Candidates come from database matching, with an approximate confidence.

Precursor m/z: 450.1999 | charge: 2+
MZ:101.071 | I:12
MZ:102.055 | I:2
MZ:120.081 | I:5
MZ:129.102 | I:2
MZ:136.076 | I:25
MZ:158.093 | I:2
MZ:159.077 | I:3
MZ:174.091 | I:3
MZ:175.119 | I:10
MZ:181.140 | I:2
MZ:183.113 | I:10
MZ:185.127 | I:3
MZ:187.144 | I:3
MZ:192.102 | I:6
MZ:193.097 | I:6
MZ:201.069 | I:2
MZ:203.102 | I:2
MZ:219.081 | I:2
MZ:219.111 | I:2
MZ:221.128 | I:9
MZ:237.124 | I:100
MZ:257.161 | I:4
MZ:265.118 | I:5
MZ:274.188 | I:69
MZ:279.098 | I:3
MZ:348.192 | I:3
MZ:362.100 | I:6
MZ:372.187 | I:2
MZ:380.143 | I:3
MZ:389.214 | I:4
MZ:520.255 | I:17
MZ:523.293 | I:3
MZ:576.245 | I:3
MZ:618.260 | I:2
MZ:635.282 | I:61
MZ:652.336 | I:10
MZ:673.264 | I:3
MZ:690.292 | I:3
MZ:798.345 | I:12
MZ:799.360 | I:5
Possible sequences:
1. TYDMDVR: 0.99
PTMs: none; Elemental formula: C37H58N10O14S; Intensity explained: 77%; Cleavages seen: 6 of 6; Protein: Gamma-tubulin complex component 6 (TUBGCP6, Q96RT7); Location: 223-229; Observed mass: 898.385 Da
Peaks accounted for: 175.12 = y1; 274.19 = y2; 389.21 = y3; 520.26 = y4; 635.28 = y5; 798.35 = y6; 265.12 = b2; 380.14 = b3; 158.09 = y1-NH3; 257.16 = y2-NH3; 372.19 = y3-NH3; 618.26 = y5-NH3; 237.12 = a2; 279.10 = int(YD); 362.10 = int(DMD); 136.08 = imm Y

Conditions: Source species: Homo sapiens. The study asks how cells tolerate RNA damage caused by the chemotherapeutic nucleoside analogue azacytidine, and identifies RNF25 as a resistance factor and GCN1/GCN2 as mediators of the integrated stress response. Triple-SILAC-labelled HAP1 cells of different genotypes (control AAVS, RNF25, GCN1 or GCN2 knockout) were treated with cytidine or azacytidine for 4 hours. Labels were pooled, and ubiquitylome (diGly) and phosphoproteome enrichments were analysed. Recorded for this sample: strain: HAP1; material: cells; dose: 5 µM; time: 4 hours; extract: diGly (ubiquitin remnant) peptide enrichment. Proteolysis: trypsin. Fragmentation: HCD; instrument: Q Exactive Plus.